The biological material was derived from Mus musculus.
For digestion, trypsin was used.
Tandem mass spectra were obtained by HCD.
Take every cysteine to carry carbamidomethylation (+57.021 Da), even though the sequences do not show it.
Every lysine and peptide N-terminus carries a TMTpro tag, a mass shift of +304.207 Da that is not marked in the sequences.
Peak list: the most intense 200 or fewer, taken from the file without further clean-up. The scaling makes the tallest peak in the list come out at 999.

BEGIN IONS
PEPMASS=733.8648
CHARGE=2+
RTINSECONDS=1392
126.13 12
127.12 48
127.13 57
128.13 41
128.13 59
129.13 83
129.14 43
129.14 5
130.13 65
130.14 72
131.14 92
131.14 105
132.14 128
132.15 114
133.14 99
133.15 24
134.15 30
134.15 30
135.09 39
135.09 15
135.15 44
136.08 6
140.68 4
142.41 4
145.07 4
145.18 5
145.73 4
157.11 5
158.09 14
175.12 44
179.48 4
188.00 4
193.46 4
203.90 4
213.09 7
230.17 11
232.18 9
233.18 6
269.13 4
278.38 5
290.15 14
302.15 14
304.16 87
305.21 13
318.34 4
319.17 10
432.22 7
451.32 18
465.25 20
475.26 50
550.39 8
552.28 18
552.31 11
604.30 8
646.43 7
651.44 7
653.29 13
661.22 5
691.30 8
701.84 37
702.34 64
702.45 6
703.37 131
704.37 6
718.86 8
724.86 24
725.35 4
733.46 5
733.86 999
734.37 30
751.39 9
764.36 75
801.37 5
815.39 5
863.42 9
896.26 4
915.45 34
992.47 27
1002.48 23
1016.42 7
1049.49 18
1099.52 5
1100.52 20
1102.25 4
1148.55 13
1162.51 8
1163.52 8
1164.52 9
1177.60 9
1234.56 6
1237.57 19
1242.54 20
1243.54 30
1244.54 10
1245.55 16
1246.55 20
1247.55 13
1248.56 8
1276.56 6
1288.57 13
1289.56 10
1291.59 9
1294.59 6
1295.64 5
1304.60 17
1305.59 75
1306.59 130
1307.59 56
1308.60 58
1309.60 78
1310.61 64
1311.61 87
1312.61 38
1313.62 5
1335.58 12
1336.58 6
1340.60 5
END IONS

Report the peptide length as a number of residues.
Number of residues: 11.

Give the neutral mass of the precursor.
1465.715 Da. Working: subtract the proton mass 1.00728 from the m/z, then multiply by 2.

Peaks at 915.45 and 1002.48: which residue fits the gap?
The residue matching the gap of 87.03 is serine (S), residue mass 87.03.

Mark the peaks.
733.86 precursor²⁺ | 703.37 y7 | 132.14 tag reporter | 132.15 tag reporter | 131.14 tag reporter | 133.14 tag reporter | 131.14 tag reporter | 129.13 tag reporter | 764.36 b4 | 130.14 tag reporter | 130.13 tag reporter | 128.13 tag reporter | 127.13 tag reporter | 475.26 y5 | 127.12 tag reporter | 135.15 tag reporter | 175.12 y1 | 129.14 tag reporter | 128.13 tag reporter | 915.45 y9 | 134.15 tag reporter | 134.15 tag reporter | 734.37 precursor²⁺+i | 992.47 b6 | 724.86 precursor-H2O²⁺ | 133.15 tag reporter | 1002.48 y10 | 465.25 b1 | 552.28 b2 | 1049.49 b7 | 158.09 y1-NH3 | 302.15 y3-NH3 | 1148.55 b8 | 305.21 whole tag | 126.13 tag reporter | 319.17 y3 | 863.42 b5 | 604.30 y6 | 704.37 y7+i | 129.14 tag reporter | 157.11 y1-H2O | 801.37 y8-NH3 | 725.35 precursor-NH3²⁺

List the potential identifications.
CSPDVEGVSGR
Certainty: firm

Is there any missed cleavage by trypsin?
None present.